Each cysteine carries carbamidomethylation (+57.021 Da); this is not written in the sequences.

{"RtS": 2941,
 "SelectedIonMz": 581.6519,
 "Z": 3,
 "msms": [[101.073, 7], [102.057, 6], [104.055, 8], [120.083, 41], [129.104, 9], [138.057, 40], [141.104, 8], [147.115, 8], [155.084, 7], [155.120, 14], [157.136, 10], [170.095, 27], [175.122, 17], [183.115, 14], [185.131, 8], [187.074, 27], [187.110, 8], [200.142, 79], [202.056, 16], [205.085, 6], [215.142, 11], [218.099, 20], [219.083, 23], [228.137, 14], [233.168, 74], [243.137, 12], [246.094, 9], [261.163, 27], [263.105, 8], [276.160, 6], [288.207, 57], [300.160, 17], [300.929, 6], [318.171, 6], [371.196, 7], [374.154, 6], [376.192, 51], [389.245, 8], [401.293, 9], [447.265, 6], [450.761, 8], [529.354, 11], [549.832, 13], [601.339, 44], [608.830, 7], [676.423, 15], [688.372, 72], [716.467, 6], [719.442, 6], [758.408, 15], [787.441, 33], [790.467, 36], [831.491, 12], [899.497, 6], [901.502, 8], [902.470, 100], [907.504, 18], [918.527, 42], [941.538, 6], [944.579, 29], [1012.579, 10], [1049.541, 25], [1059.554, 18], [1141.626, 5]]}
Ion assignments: {"205.085": "y2 +EG", "318.171": "y3 +L", "608.830": "y11++", "758.408": "y14++ +DAI", "228.137": "b2 +NI", "187.074": "y2-H2O", "300.160": "y3-H2O", "200.142": "a2", "102.057": "E immonium"}
Proposed sequence: NIDAIAAEKEKEILEG (fairly high, 90%)
PTMs: none
Matched intensity: 14%
Cleavages seen: 4 of 15
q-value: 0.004
Protein match: Ribosome-recycling factor (frr, A0A2R8A0F8)
Residues: 170-185
Taxon: Carnobacterium divergens
Stretches of unproven order: N1-I2, D3-I5, A6-I13, E15-G16
Apparently also in the isolation window: IFDVSPTDIR (2+), giving y1 175.122, b2 261.163, y2 288.207, b3 376.192, y5 601.339, y6 688.372, y7 787.441, y8 902.470, y9 1049.541

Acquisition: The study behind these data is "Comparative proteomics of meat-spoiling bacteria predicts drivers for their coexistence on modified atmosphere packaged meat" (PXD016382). Experimental condition: material: bacterial cells; medium: meat simulation medium; time: exponential growth phase. The digest was prepared with trypsin. Fragmentation: HCD; instrument: Q Exactive HF-X.